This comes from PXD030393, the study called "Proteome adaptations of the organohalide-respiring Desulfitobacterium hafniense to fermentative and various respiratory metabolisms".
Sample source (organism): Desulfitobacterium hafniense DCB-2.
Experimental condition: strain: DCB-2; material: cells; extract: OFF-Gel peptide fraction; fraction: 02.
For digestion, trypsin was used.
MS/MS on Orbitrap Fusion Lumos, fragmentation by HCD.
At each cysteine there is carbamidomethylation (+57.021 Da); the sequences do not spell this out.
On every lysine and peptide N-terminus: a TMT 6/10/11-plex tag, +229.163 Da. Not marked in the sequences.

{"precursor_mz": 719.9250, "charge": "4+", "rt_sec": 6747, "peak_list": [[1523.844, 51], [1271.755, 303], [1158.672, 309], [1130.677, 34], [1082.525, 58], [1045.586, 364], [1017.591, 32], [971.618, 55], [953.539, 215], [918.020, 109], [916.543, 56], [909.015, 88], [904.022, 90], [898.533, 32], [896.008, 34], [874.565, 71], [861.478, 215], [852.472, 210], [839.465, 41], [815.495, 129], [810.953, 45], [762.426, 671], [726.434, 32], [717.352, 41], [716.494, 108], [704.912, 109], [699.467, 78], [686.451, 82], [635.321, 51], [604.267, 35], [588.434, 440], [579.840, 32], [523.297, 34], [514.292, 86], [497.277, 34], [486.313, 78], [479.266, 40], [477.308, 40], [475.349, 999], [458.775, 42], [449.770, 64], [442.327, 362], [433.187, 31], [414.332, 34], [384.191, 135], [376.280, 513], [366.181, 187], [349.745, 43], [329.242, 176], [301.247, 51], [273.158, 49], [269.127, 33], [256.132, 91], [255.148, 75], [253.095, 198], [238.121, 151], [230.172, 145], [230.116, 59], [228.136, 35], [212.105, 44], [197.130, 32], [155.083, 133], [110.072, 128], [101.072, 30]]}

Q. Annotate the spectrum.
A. 376.280 (y1), 475.349 (y2), 588.434 (y3), 716.494 (y4), 874.565 (y6), 971.618 (y7), 486.313 (y7^2), 329.242 (b1), 442.327 (b2), 686.451 (b4), 815.495 (b5), 916.543 (b6), 1045.586 (b7), 1158.672 (b8), 1271.755 (b9), 704.912 (b10^2), 1523.844 (b11), 762.426 (b11^2), 810.953 (b12^2), 861.478 (b13^2), 918.020 (b14^2), 953.539 (b15^2), 699.467 (y4-17), 477.308 (y7-18^2), 898.533 (b6-18), 852.472 (b13-18^2), 909.015 (b14-18^2), 301.247 (a1), 414.332 (a2), 1017.591 (a7), 1130.677 (a8), 155.083 (internal PG), 212.105 (internal TQ-18), 230.116 (internal TQ), 238.121 (internal PGT-18), 253.095 (internal HD), 256.132 (internal PGT), 366.181 (internal IHD), 384.191 (internal PGTQ), 479.266 (internal IIHD), 497.277 (internal PGTQI), 604.267 (internal PFETE), 717.352 (internal PFETEI), 101.072 (imm Q), 110.072 (imm H), 230.172 (whole tag)

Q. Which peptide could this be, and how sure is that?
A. VIPFETEIIHDPTLAPGTQIVK, very high

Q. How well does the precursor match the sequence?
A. Compared with the calculated m/z (719.9189), the error amounts to +8.5 ppm.